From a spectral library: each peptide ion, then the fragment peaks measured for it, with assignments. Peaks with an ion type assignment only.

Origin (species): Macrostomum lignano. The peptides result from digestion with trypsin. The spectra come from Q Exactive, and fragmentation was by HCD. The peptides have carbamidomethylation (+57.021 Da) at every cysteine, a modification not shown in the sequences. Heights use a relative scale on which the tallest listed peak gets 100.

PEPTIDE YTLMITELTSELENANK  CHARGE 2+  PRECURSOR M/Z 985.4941
104.053	8	immonium M
129.103	16	y1-H2O
130.086	6	y1-NH3
136.076	31	immonium Y
147.113	6	y1
186.087	6	int. NA
187.144	7	int. TL-CO
197.128	8	int. TL-H2O
215.139	20	int. TL
217.137	19	int. LM-CO
231.098	6	int. TE
237.124	16	a2
243.133	6	int. EL
244.130	6	y2-NH3
245.132	25	int. LM
247.108	52	b2-H2O
261.156	14	y2
265.119	25	b2
315.169	7	y3-NH3
326.170	6	int. ITE-H2O
328.168	7	int. TLM-H2O
332.194	12	y3
344.182	9	int. ITE
346.180	20	int. TLM
360.192	100	b3-H2O
378.203	47	b3
446.237	31	y4
459.263	5	int. TLMI
481.247	8	a4
491.232	9	b4-H2O
509.243	15	b4
575.280	17	y5
671.341	6	y6-NH3
688.364	15	y6
817.404	8	y7
904.438	22	y8
1005.485	29	y9
1118.569	22	y10
1247.613	10	y11
1348.662	33	y12
1461.741	17	y13
1592.773	6	y14
Estimated confidence: high, 99%

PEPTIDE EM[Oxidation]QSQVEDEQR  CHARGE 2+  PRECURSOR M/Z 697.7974
101.072	37	immonium Q
175.119	31	y1
188.103	7	int. QS-CO
198.088	12	int. QS-H2O
213.087	24	b2-CH4SO
216.098	16	int. QS
259.075	91	b2-H2O
276.101	26	int. M[Oxidation]Q
277.086	33	b2
286.151	7	y2-NH3
303.178	48	y2
326.146	6	int. QSQ-H2O
341.146	8	b3-CH4SO
344.157	5	int. QSQ
387.134	54	b3-H2O
405.142	7	b3
414.209	6	y3-H2O
432.221	46	y3
474.165	27	b4-H2O
491.194	7	int. M[Oxidation]QSQ
547.248	46	y4
550.752	9	y9-H2O++
602.223	7	b5-H2O
658.282	11	y5-H2O
676.291	100	y5
701.291	6	b6-H2O
775.359	90	y6
885.407	10	y7-H2O
886.391	22	y7-NH3
903.417	41	y7
972.439	4	y8-H2O
973.428	6	y8-NH3
990.450	75	y8
1100.498	9	y9-H2O
1101.484	22	y9-NH3
1118.507	42	y9
Estimated confidence: high, 99%

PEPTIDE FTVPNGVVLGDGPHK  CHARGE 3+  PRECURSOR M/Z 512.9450
110.072	26	immonium H
120.081	100	immonium F
129.102	8	y1-H2O
147.113	6	y1
212.103	26	int. PN
221.129	31	a2
231.113	51	b2-H2O
249.123	21	b2
269.125	43	int. PNG
284.172	9	y2
368.193	38	int. VPNG
381.226	6	y3
438.245	38	y4
467.261	10	int. PNGVV
610.294	49	y6
723.379	42	y7
822.448	19	y8
Estimated confidence: high, 99%

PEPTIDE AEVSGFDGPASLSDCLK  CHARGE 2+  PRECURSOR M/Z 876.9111
102.055	4	immonium E
120.081	33	immonium F
129.102	10	y1-H2O
130.087	7	y1-NH3
147.113	11	y1
155.082	7	int. GP
159.077	2	int. AS
159.113	3	int. VS-CO
169.097	3	int. PA
173.092	35	a2
177.103	4	int. GF-CO
183.113	2	int. SL-H2O
187.108	20	int. VS
201.087	100	b2
201.124	3	int. SL
205.097	2	int. GF
226.119	9	int. GPA
244.129	4	int. VSG
260.197	4	y2
263.102	3	int. FD
272.160	3	a3
292.129	11	int. SGF
300.155	23	b3
320.124	10	int. GFD
363.096	4	int. SDC
387.187	9	b4
407.156	17	int. SGFD
420.227	23	y3
444.208	3	b5
495.751	3	y9++
535.255	13	y4
622.287	37	y5
735.372	17	y6
822.405	27	y7
893.440	4	y8
990.492	27	y9
1029.501	2	y10-H2O
1047.515	57	y10
1162.538	33	y11
1309.604	8	y12
1366.626	11	y13
1453.659	15	y14
Estimated confidence: high, 99%